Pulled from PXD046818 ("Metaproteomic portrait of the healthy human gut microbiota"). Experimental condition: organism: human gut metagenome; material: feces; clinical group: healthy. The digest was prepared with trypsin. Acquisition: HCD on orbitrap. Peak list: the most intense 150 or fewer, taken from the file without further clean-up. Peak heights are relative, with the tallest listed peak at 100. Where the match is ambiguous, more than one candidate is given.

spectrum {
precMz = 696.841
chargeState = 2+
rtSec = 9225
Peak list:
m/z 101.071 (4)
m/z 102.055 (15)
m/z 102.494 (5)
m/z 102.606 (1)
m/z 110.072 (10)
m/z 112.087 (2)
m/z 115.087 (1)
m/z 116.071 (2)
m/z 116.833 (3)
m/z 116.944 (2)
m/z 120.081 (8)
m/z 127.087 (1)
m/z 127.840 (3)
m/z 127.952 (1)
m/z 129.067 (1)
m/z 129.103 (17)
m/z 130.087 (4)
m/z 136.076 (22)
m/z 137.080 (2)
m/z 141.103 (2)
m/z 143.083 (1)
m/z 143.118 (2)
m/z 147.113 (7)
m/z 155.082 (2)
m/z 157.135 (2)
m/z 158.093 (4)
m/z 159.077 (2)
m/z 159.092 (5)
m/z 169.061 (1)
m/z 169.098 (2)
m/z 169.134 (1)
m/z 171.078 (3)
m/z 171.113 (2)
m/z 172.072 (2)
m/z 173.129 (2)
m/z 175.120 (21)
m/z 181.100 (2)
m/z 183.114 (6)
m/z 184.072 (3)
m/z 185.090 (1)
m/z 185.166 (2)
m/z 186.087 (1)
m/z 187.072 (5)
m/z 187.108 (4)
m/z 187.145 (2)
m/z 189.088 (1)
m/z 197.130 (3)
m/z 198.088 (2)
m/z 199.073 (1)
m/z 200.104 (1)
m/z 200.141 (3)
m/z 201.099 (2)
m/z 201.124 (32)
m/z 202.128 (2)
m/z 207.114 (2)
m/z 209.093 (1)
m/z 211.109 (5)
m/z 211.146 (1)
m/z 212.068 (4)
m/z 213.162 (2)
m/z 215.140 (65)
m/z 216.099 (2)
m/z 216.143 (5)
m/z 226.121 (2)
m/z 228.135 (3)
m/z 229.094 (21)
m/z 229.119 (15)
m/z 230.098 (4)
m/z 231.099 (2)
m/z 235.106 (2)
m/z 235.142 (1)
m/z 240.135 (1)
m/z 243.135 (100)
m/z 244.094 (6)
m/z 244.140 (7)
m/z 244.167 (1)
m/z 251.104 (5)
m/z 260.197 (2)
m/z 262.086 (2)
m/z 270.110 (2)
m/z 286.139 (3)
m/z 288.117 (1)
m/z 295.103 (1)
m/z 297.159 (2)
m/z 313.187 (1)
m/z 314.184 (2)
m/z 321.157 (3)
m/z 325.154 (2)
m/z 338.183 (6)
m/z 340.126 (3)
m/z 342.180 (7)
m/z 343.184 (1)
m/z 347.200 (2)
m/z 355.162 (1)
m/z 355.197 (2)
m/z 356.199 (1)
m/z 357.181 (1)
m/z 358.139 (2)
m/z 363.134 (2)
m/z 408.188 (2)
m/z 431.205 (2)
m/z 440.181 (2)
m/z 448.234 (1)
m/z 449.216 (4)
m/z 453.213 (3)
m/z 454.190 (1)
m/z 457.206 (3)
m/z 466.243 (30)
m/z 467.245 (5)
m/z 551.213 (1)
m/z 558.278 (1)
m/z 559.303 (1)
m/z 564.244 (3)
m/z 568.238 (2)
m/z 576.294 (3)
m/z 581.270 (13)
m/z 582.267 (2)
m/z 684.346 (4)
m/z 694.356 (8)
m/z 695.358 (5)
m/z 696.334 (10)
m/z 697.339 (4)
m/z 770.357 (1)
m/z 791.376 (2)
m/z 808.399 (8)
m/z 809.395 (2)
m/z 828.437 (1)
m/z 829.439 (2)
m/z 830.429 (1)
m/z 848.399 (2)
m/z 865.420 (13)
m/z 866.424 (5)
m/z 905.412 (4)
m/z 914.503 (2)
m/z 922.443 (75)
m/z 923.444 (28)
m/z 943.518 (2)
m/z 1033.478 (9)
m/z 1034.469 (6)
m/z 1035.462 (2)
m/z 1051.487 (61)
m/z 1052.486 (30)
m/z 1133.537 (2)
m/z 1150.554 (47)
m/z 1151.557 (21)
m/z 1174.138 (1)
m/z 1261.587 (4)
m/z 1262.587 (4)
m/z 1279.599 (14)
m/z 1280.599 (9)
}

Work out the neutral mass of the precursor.
Taking the proton mass 1.00728 off the m/z and then multiplying by 2 gives 1391.667 Da.

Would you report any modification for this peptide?
No modification to report.

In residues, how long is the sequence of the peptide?
It has 12 residues.

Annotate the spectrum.
mz,ion
101.071,imm. Q
102.055,imm. E
112.087,imm. R-NH3
136.076,imm. Y
137.080,imm. Y iso1
158.093,y1-NH3
159.077,int EG-CO
169.061,int EG-H2O
172.072,int GN
175.120,y1
187.072,int EG
200.141,int NL-CO
201.124,int EV-CO
202.128,int EV-CO iso1
211.109,int EV-H2O
215.140,a2
216.099,int DQ-CO
216.143,a2 iso1
228.135,int NL
229.094,int GGN
229.119,int EV
230.098,int GGN iso1
243.135,b2
244.094,int DQ
244.140,b2 iso1
286.139,int VEG
321.157,y2-NH3
338.183,y2
342.180,int GGNL
343.184,int GGNL iso1
357.181,int LDQ
358.139,int EGGN
448.234,y3-H2O
449.216,y3-NH3
453.213,y8-NH3^2
466.243,y3
467.245,y3 iso1
564.244,y4-NH3
581.270,y4
694.356,y5
695.358,y5 iso1
791.376,y6-NH3
808.399,y6
848.399,y7-NH3
865.420,y7
866.424,y7 iso1
905.412,y8-NH3
922.443,y8
923.444,y8 iso1
1033.478,y9-H2O
1051.487,y9
1052.486,y9 iso1
1133.537,y10-NH3
1150.554,y10
1151.557,y10 iso1
1261.587,y11-H2O
1262.587,y11-H2O iso1
1279.599,y11
1280.599,y11 iso1

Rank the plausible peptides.
IEVEGGNLDQYR
Certainty: firm, 99%

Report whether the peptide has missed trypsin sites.
Count: 0.

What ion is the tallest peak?
What appears at m/z 243.135 is b2, namely the first 2 residues (IE), charge 1+.